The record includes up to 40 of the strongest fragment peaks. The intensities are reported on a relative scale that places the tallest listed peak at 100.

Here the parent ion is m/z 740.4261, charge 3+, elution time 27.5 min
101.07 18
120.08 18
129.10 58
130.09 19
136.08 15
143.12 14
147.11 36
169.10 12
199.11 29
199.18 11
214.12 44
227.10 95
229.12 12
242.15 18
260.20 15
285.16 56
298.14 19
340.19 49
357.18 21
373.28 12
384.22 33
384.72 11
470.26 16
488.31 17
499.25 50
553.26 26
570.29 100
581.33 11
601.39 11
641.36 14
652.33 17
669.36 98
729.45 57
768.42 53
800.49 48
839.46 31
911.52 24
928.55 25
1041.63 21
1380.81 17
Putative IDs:
1. [+57.0215]-VGAVDAVVAPELLQAGALDLIK 75%
Measured neutral mass: 2218.256 Da
Peaks accounted for:
101.07 18 immonium Q
120.08 18 ?
129.10 58 a1+
130.09 19 y1-NH3+
136.08 15 ?
143.12 14 ?
147.11 36 y1+
169.10 12 internal-AP
199.11 29 internal-PE-CO
199.18 11 ?
214.12 44 b2+
227.10 95 internal-PE
229.12 12 internal-LD
242.15 18 internal-LQ
260.20 15 y2+
285.16 56 b3+
298.14 19 internal-APE
340.19 49 internal-PEL
357.18 21 internal-AVDA
373.28 12 y3+
384.22 33 b4+
384.72 11 ?
470.26 16 ?
488.31 17 y4+
499.25 50 b5+
553.26 26 ?
570.29 100 b6+
581.33 11 internal-PELLQ
601.39 11 y5+
641.36 14 a7+
652.33 17 ?
669.36 98 b7+
729.45 57 y7+
768.42 53 b8+
800.49 48 y8+
839.46 31 b9+
911.52 24 y9-NH3+
928.55 25 y9+
1041.63 21 y10+
1380.81 17 y13+

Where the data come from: The protease here was trypsin. Instrument used: Q Exactive HF. Fragmentation used: HCD.